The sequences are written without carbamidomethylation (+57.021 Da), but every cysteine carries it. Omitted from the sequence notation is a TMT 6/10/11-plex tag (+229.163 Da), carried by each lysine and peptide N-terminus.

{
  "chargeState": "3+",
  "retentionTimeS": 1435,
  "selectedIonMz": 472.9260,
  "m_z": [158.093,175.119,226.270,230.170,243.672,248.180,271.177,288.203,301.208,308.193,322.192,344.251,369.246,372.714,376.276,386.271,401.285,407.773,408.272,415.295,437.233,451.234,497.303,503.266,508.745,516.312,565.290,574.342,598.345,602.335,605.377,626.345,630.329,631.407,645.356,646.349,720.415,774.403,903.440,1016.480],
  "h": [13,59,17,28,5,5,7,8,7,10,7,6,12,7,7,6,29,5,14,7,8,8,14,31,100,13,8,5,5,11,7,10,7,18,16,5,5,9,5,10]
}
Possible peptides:
* RQEEEDLLR [almost certain]
Mods: only the fixed ones
Mass error: -0.7 ppm
Share of listed intensity explained: 63%
Backbone bonds with an ion: 8 of 8
Protein: Isoform 4 of Inhibitor of nuclear factor kappa-B kinase-interacting protein (IKBIP, Q70UQ0-4)
Residues whose order the peaks leave open: none
Peak annotations: 158.093 is y1-NH3, 175.119 is y1, 230.170 is whole tag, 271.177 is y2-NH3, 288.203 is y2, 322.192 is b3²⁺, 386.271 is b1, 401.285 is y3, 451.234 is b5²⁺, 497.303 is b2-NH3, 508.745 is b6²⁺, 516.312 is y4, 565.290 is b7²⁺, 626.345 is b3-NH3, 645.356 is y5, 774.403 is y6, 903.440 is y7, 1016.480 is b6

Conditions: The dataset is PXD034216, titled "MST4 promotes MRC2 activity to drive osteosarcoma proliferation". Origin (species): Homo sapiens. Cell pellets lysed in SDT buffer, FASP trypsin digestion, TMT 6-plex labelling, high-pH reverse-phase fractionation, nanoLC C18 separation, Orbitrap data-dependent top10 HCD acquisition in positive mode. The sample: strain: SaOS-2; material: osteosarcoma cells; tmt mix: MST4 overexpression and empty vector control, three replicates each. Protein cleavage by trypsin. Instrument = Orbitrap Fusion; fragmentation = HCD.